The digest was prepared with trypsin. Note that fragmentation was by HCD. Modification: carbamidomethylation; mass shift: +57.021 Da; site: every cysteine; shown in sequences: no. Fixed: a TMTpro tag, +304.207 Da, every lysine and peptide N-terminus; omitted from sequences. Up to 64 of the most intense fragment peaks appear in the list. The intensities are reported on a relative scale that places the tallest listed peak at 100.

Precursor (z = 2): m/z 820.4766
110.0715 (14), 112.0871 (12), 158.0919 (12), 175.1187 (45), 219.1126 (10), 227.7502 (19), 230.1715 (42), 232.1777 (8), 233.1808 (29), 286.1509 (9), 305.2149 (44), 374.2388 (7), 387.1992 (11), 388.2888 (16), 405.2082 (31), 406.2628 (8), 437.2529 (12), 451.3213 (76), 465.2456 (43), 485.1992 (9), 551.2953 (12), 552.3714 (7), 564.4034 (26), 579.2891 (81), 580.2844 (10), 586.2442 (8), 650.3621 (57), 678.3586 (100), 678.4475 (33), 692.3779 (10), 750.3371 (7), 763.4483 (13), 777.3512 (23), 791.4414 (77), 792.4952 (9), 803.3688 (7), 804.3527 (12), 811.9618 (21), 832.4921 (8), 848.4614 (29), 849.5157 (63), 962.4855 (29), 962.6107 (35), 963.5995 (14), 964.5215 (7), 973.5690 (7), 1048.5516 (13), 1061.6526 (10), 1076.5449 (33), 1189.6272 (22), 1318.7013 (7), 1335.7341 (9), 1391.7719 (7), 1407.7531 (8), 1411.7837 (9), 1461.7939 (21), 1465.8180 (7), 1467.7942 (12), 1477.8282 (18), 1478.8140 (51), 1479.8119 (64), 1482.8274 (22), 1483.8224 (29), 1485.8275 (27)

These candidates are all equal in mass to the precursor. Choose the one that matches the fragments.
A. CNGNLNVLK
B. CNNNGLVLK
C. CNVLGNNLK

The answer is CNVLGNNLK, option C.

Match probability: 99%
Assigned peaks: 305.2149 -> whole tag, 437.2529 -> a1, 451.3213 -> y1, 465.2456 -> b1, 551.2953 -> a2, 564.4034 -> y2, 579.2891 -> b2, 650.3621 -> a3, 678.3586 -> b3, 678.4475 -> y3, 763.4483 -> a4, 791.4414 -> b4, 792.4952 -> y4, 811.9618 -> precursor-NH3++, 832.4921 -> y5-NH3, 848.4614 -> b5, 849.5157 -> y5, 1048.5516 -> a7, 1061.6526 -> y7, 1076.5449 -> b7, 1189.6272 -> b8